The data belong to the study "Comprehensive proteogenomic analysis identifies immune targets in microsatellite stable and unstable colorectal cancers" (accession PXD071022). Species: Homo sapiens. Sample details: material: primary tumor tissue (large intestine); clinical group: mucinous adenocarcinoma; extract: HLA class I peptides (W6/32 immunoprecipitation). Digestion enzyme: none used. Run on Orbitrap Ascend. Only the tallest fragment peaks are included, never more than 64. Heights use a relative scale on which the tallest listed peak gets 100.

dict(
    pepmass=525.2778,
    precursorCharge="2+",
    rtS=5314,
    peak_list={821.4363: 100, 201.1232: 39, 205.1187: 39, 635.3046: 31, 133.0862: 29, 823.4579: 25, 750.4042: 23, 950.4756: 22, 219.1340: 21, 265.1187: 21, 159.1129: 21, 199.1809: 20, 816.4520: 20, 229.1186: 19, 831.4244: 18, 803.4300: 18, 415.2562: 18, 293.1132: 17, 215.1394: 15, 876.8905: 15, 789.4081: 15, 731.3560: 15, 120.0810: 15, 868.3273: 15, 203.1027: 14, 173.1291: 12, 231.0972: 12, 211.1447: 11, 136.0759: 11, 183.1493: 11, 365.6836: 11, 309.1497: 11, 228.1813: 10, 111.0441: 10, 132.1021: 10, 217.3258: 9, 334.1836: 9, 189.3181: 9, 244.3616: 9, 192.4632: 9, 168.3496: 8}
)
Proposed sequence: VEALRMMSI - 0.99
Calculated mass: 1048.5409 Da
Precursor mass error: +0.1 ppm
Matched intensity: 35%
Bond coverage: 5 of 8
Source protein: Rab GTPase-activating protein 1 (RABGAP1, Q9Y3P9)
Residues: 165-173
Species: Homo sapiens
Stretches of unproven order: L4-M7
Assigned peaks:
132.1021 y1
201.1232 a2
219.1340 y2
229.1186 b2
750.4042 y6
803.4300 y7-H2O
821.4363 y7
831.4244 b7
950.4756 y8